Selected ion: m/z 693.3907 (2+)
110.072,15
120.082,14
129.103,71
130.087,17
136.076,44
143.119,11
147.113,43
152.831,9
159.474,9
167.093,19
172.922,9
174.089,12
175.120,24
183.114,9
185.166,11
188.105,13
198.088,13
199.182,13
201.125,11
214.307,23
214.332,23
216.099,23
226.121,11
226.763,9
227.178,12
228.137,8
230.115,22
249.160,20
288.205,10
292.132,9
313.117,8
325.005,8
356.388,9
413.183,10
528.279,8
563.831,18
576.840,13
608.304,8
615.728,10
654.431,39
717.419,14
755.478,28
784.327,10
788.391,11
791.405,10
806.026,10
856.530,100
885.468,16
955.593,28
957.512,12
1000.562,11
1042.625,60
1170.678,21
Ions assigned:
175.120 → y(1)
288.205 → y(2)
654.431 → y(6)
755.478 → y(7)
856.530 → y(8)
955.593 → y(9)
1042.625 → y(10)
1170.678 → y(11)
216.099 → b(2)
576.840 → y(11)-H2O++
198.088 → b(2)-H2O
413.183 → b(4)-H2O
188.105 → a(2)
Proposed peptides:
* NTQSVTTPVGIIR	very high
PTMs: none
Theoretical neutral mass: 1384.7674 Da
Cleavages seen: 8 of 12
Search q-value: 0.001
Source protein: Myeloid-associated differentiation marker homolog-like (zgc:77748, Q6P5K9)
Precursor neutral mass: 1384.767 Da
Peptide ends: one end was not made by the enzyme

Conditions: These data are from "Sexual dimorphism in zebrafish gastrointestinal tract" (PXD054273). This sample is of Danio rerio origin. Sample details: material: gastrointestinal tract. The protease used was trypsin. Spectra were acquired by HCD fragmentation; the instrument was Q Exactive HF.